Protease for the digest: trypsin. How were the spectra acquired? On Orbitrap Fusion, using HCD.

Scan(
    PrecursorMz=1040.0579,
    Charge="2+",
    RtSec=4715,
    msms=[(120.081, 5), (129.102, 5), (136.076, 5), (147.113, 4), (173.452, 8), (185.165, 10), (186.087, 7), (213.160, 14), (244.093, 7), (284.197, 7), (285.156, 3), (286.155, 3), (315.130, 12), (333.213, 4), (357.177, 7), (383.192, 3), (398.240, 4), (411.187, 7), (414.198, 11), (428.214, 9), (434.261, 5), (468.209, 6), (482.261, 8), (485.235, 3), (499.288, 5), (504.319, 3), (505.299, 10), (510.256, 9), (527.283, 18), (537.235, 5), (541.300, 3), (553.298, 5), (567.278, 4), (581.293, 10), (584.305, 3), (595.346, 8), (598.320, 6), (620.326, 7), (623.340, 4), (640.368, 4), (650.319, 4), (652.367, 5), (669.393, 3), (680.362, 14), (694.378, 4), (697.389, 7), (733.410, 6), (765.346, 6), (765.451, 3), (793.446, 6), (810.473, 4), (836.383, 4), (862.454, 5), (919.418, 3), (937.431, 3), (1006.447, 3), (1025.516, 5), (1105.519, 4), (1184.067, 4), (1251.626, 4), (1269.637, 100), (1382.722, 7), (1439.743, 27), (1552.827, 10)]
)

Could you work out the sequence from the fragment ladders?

The precursor is at m/z 1040.0579, its charge is 2+, and its neutral mass is 2078.101 Da.

The y ladder begins at 19.018 (water plus a proton) and is read from the C-terminus:
y1 147.113: +128.095 = K
y3 333.213: +186.100 = a gap that could be S + V
y4 434.261: +101.048 = T
y5 505.299: +71.038 = A
y6 620.326: +115.027 = D
y7 733.410: +113.084 = L/I
y8 862.454: +129.044 = E
y9 1025.516: +163.062 = Y
y11 1269.637: +244.121 = a gap that could be F + P, or L/I + M
y12 1382.722: +113.085 = L/I
y13 1439.743: +57.021 = G
y14 1552.827: +113.084 = L/I
Delta (MH+ - last y): 526.28 = a gap, not read here

From the N-terminus, the b series, with one proton (1.007) as its origin:
b2 213.160: +212.153 = a gap that could be L/I + V
b3 284.197: +71.037 = A
b4 398.240: +114.043 = N
b5 527.283: +129.043 = E
b6 640.368: +113.085 = L/I
b7 697.389: +57.021 = G
b8 810.473: +113.084 = L/I

What the steps support is (212.153 Da)ANELGL(244.121 Da)YELDAT(186.100 Da)K; they leave the rest open. I and L are not distinguished.

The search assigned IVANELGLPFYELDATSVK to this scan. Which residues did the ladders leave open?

The gap of 212.153 is IV, calculated 212.152.
The gap of 244.121 is PF, calculated 244.121.
The gap of 186.100 is SV, calculated 186.100.
Calculated mass 2078.094 Da; observed 2078.101 Da.

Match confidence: 0.99
Explained peaks:
* 120.081 = imm(F)
* 129.102 = y1-H2O
* 136.076 = imm(Y)
* 147.113 = y1
* 185.165 = a2
* 186.087 = AN internal
* 213.160 = b2
* 244.093 = NE internal
* 284.197 = b3
* 285.156 = VAN internal
* 315.130 = ANE internal
* 333.213 = y3
* 357.177 = NEL internal
* 398.240 = b4
* 414.198 = VANE internal
* 428.214 = ANEL internal
* 434.261 = y4
* 499.288 = a5
* 505.299 = y5
* 510.256 = b5-NH3
* 527.283 = b5
* 537.235 = PFYE internal
* 620.326 = y6
* 623.340 = b6-NH3
* 640.368 = b6
* 650.319 = PFYEL internal
* 669.393 = a7
* 680.362 = b7-NH3
* 697.389 = b7
* 733.410 = y7
* 765.346 = PFYELD internal
* 793.446 = b8-NH3
* 810.473 = b8
* 862.454 = y8
* 1025.516 = y9
* 1251.626 = y11-H2O
* 1269.637 = y11
* 1382.722 = y12
* 1439.743 = y13
* 1552.827 = y14